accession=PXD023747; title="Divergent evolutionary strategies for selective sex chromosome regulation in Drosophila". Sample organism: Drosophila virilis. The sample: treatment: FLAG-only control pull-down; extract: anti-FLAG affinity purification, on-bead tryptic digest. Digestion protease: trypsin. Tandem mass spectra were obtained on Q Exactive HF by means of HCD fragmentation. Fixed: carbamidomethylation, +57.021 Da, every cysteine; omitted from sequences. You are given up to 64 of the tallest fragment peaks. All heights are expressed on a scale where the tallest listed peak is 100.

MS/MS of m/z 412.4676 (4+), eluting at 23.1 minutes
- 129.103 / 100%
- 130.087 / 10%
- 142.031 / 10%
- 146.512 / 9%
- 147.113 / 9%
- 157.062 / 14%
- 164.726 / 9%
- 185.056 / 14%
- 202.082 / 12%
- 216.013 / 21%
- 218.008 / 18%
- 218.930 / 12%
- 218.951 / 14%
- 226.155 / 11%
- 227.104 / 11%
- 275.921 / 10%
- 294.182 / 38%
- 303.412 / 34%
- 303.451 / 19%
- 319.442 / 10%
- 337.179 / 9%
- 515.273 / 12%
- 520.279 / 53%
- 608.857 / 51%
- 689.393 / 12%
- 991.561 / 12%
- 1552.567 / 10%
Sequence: SNDNPKSQKKPEFK
Confidence: fairly confident, 90%
Calculated mass: 1645.8424 Da; Precursor mass error: -0.7 ppm; Bonds covered: 6 of 13; From protein: M-phase phosphoprotein 6 (Dvir\GJ16137, B4MDN7); Residues: 139-152; Organism: Drosophila virilis; Measured neutral mass: 1645.841 Da; Order not fixed by the main ion series: S1-N2, D3-N4, P5-K6, S7-K10, P11-E12
Fragment matches: 129.103 [y1-H2O], 130.087 [y1-NH3], 147.113 [y1], 185.056 [b2-NH3], 202.082 [b2], 294.182 [y2], 520.279 [y4], 608.857 [y10²⁺], 991.561 [y8]